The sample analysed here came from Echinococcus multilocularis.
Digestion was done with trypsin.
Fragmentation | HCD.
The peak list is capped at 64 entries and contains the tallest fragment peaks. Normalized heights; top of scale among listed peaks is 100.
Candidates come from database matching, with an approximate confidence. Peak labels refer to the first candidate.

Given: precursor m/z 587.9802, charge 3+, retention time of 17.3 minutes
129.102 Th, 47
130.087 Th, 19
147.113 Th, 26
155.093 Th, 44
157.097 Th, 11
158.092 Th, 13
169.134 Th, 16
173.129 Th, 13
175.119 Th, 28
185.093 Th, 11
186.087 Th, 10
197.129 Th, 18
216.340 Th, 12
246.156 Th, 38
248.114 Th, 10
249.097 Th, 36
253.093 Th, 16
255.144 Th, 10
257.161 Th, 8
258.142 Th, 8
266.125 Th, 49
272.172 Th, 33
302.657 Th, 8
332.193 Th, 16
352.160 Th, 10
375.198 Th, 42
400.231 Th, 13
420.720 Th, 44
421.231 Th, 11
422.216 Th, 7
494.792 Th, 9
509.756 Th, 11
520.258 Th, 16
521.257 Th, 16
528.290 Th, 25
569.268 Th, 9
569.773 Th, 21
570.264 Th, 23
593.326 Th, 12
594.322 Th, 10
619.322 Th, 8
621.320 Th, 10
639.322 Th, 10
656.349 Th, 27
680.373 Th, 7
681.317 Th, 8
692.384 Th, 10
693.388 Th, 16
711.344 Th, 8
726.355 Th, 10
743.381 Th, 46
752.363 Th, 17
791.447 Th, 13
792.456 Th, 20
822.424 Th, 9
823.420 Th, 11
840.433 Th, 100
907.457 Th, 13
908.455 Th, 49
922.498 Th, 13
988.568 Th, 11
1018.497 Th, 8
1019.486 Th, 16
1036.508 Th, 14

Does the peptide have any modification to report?
Modifications to report: none.

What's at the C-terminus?
Arginine, symbol R.

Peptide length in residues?
Peptide length = 15 residues.

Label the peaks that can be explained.
y1 (175.119) | y2 (272.172) | y3 (400.231) | y4 (528.290) | y5 (656.349) | y6 (743.381) | y7 (840.433) | y7^2 (420.720) | b6 (680.373) | b8 (922.498) | y1-NH3 (158.092) | y2-NH3 (255.144) | y5-NH3 (639.322) | y6-NH3 (726.355) | y7-H2O (822.424) | y13-NH3^2 (752.363) | internal HDV (352.160) | internal PSQQQ (569.268)

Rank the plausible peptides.
LKHDVSLEPSQQQPR - almost certain, 98%

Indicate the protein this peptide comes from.
Expressed conserved protein (EmuJ_000573000, A0A068Y567), residues 813 to 827.

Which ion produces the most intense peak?
The peak at m/z 840.433 is the ion y7, which here means the last 7 residues (PSQQQPR), charge 1+.

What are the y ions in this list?
y1, y2, y3, y4, y5, y6 and y7.

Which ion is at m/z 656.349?
m/z: 656.349 | Ion: y5 | Description: the last 5 residues (QQQPR), charge 1+